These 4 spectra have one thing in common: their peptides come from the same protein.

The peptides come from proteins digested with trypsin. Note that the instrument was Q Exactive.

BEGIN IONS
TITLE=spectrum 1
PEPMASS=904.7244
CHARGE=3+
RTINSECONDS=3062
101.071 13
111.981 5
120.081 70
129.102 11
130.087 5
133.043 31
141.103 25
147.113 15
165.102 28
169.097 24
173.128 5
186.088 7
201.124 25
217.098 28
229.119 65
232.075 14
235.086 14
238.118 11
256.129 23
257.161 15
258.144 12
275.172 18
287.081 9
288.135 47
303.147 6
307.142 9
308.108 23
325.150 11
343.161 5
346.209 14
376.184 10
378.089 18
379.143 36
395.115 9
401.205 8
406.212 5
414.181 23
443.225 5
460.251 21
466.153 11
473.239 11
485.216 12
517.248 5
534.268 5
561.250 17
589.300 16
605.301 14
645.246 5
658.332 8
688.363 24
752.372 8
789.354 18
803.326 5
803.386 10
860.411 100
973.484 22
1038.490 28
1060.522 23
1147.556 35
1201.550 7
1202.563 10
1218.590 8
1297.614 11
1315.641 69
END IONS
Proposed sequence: VEFPMGQAC[+57.0215]C[+57.0215]GC[+57.0215]PASSLGDVENAQK 99%
Marked peaks: 101.071 [immonium Q] | 120.081 [immonium F] | 129.102 [y1-H2O] | 130.087 [y1-NH3] | 133.043 [immonium C(cam)] | 141.103 [internal PA-CO] | 147.113 [y1] | 169.097 [internal PA] | 186.088 [internal GQ] | 201.124 [a2] | 229.119 [b2] | 232.075 [internal AC[+57.0215]] | 238.118 [internal PAS-H2O] | 256.129 [internal PAS] | 257.161 [y2-H2O] | 258.144 [y2-NH3] | 275.172 [y2] | 325.150 [internal VEN-H2O] | 343.161 [internal VEN] | 346.209 [y3] | 376.184 [b3] | 378.089 [internal C[+57.0215]C[+57.0215]G] | 414.181 [internal PMGQ] | 443.225 [y4-NH3] | 460.251 [y4] | 473.239 [b4] | 485.216 [internal PMGQA] | 589.300 [y5] | 645.246 [internal PMGQAC[+57.0215]] | 658.332 [y13 2+] | 688.363 [y6] | 789.354 [b7] | 803.386 [y7] | 860.411 [b8] | 973.484 [y9] | 1060.522 [y10] | 1147.556 [y11] | 1201.550 [y12-NH3] | 1218.590 [y12] | 1297.614 [y13-H2O] | 1315.641 [y13]
Probably co-isolated: FC[+57.0215]ALNYGTQFAQMQK, 2+, precursor 903.92. Ions: 308.108 [b2] | 379.143 [b3] | 406.212 [y3] | 534.268 [y4] | 752.372 [y6]

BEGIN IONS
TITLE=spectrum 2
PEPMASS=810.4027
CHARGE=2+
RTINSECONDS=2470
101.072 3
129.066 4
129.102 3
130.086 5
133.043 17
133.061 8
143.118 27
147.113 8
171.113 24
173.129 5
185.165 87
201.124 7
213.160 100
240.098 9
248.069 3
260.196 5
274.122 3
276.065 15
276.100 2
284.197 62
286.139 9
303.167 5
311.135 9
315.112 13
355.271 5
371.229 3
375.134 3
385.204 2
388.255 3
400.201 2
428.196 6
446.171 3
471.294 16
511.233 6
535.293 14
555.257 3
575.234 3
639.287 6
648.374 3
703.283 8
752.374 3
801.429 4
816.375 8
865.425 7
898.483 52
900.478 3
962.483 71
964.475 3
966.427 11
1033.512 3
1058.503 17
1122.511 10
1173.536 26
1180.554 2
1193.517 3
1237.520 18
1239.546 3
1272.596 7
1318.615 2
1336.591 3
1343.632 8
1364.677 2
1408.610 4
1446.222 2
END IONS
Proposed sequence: IVAVDC[+57.0215]PGC[+57.0215]IM[+15.9949]QIK 99%
Marked peaks: 101.072 [immonium Q] | 129.102 [y1-H2O] | 130.086 [y1-NH3] | 133.043 [immonium C(cam)] | 143.118 [internal VA-CO] | 147.113 [y1] | 171.113 [internal VA] | 185.165 [a2] | 213.160 [b2] | 248.069 [internal DC[+57.0215]-CO] | 260.196 [y2] | 274.122 [internal C[+57.0215]I] | 276.065 [internal DC[+57.0215]] | 276.100 [internal M[+15.9949]Q] | 284.197 [b3] | 286.139 [internal AVD] | 315.112 [internal C[+57.0215]PG] | 371.229 [y3-NH3] | 375.134 [internal VDC[+57.0215]] | 388.255 [y3] | 428.196 [internal PGC[+57.0215]I] | 446.171 [internal AVDC[+57.0215]] | 471.294 [y4-CH4SO] | 535.293 [y4] | 575.234 [internal PGC[+57.0215]IM[+15.9949]] | 648.374 [y5] | 801.429 [y7-CH4SO] | 865.425 [y7] | 898.483 [y8-CH4SO] | 962.483 [y8] | 1122.511 [y9] | 1173.536 [y10-CH4SO] | 1336.591 [y11]

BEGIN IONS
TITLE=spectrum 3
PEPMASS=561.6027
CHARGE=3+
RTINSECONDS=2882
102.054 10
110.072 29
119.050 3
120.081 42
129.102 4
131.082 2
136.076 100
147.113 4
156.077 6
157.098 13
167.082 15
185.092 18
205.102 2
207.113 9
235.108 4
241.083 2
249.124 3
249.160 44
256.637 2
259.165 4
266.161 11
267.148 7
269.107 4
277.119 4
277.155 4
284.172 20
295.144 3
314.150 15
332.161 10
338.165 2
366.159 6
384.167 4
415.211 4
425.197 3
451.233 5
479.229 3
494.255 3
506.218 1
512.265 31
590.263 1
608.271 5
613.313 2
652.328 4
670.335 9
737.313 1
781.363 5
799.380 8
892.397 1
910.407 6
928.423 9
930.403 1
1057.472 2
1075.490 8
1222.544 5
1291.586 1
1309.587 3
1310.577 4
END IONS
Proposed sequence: LYPSFFEEGTPMHK 99%
Marked peaks: 102.054 [immonium E] | 110.072 [immonium H] | 120.081 [immonium F] | 129.102 [y1-H2O] | 136.076 [immonium Y] | 147.113 [y1] | 157.098 [internal PS-CO] | 167.082 [internal PS-H2O] | 185.092 [internal PS] | 207.113 [internal SF-CO] | 235.108 [internal SF] | 249.124 [internal FE-CO] | 249.160 [a2] | 256.637 [y4 2+] | 266.161 [y2-H2O] | 267.148 [y2-NH3] | 269.107 [internal MH] | 277.119 [internal FE] | 277.155 [b2] | 284.172 [y2] | 295.144 [internal FF] | 314.150 [internal PSF-H2O] | 332.161 [internal PSF] | 366.159 [internal PMH] | 415.211 [y3] | 479.229 [internal PSFF] | 494.255 [y4-H2O] | 512.265 [y4] | 608.271 [internal PSFFE] | 613.313 [y5] | 652.328 [y6-H2O] | 670.335 [y6] | 737.313 [internal PSFFEE] | 781.363 [y7-H2O] | 799.380 [y7] | 910.407 [y8-H2O] | 928.423 [y8] | 1057.472 [y9-H2O] | 1075.490 [y9] | 1291.586 [y11-H2O] | 1309.587 [y11]

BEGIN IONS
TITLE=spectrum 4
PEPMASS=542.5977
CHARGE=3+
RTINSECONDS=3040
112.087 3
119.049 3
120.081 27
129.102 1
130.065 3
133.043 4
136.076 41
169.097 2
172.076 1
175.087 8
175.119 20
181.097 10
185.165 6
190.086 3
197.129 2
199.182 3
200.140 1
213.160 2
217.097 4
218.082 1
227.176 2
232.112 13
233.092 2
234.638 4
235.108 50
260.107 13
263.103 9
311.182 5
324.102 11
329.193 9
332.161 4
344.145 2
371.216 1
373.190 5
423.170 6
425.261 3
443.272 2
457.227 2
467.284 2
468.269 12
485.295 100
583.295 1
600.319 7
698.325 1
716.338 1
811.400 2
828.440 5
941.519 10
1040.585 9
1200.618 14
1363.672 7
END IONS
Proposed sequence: DFYC[+57.0215]VILDDPGRR 99%
Marked peaks: 112.087 [immonium R-NH3] | 120.081 [immonium F] | 133.043 [immonium C(cam)] | 136.076 [immonium Y] | 175.119 [y1] | 185.165 [internal VI-CO] | 199.182 [internal IL-CO] | 213.160 [internal VI] | 227.176 [internal IL] | 232.112 [internal C[+57.0215]V-CO] | 234.638 [y4-NH3 2+] | 235.108 [a2] | 260.107 [internal C[+57.0215]V] | 263.103 [b2] | 311.182 [internal PGR] | 324.102 [internal YC[+57.0215]] | 344.145 [internal LDD] | 371.216 [y3-NH3] | 373.190 [internal C[+57.0215]VI] | 423.170 [internal YC[+57.0215]V] | 457.227 [internal ILDD] | 467.284 [y4-H2O] | 468.269 [y4-NH3] | 485.295 [y4] | 583.295 [y5-NH3] | 600.319 [y5] | 698.325 [y6-NH3] | 811.400 [y7-NH3] | 828.440 [y7] | 941.519 [y8] | 1040.585 [y9] | 1200.618 [y10] | 1363.672 [y11]

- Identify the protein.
  (Fe-S)-binding protein (TPE_1245, S5ZU81, Treponema pedis).

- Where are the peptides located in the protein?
  DFYCVILDDPGRR (288-300), VEFPMGQACCGCPASSLGDVENAQK (507-531), LYPSFFEEGTPMHK (561-574), IVAVDCPGCIMQIK (679-692).

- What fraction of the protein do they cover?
  66 of 718 residues, which is 9%.